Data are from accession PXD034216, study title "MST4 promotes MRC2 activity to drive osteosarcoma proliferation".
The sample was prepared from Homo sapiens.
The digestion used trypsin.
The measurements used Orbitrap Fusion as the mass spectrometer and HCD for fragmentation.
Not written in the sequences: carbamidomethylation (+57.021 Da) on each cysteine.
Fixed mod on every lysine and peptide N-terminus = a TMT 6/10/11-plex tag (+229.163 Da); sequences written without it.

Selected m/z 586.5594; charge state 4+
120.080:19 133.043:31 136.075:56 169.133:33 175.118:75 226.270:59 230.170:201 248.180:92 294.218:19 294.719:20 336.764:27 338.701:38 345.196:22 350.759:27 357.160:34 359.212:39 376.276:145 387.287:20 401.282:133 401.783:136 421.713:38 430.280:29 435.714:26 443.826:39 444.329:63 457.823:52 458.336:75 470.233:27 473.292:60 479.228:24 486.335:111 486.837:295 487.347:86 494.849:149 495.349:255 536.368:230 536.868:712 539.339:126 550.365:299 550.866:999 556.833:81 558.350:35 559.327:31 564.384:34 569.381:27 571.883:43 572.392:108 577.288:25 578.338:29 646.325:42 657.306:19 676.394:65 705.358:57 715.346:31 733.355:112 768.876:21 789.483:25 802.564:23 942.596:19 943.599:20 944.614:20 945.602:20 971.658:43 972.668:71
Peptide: EETGSHSPVCLQLHYK
Match confidence: highly likely, 90%
Modifications: only the fixed ones | Elemental formula: C97[13C]8H165N25[15N]2O31S | Theoretical neutral mass: 2342.2095 Da | Bonds covered: 11 of 15 | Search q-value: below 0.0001 | Protein match: Autophagy-related protein 2 homolog B (ATG2B, Q96BY7) | Position in protein: 635-650 | Measured neutral mass: 2342.208 Da
Annotated peaks: 376.276 is y1 +K | 539.339 is y2 +Y | 676.394 is y3 +H | 338.701 is y3^2 | 789.483 is y4 +L | 359.212 is b1 +E | 646.325 is b4 +ETG | 733.355 is b5 +S | 435.714 is b6^2 +H | 479.228 is b7^2 +S | 577.288 is b9^2 +PV | 657.306 is b10^2 +C | 715.346 is b5-18 | 768.876 is b12-18^2 | 705.358 is a5 | 133.043 is imm C(cam) | 136.075 is imm Y | 230.170 is intact tag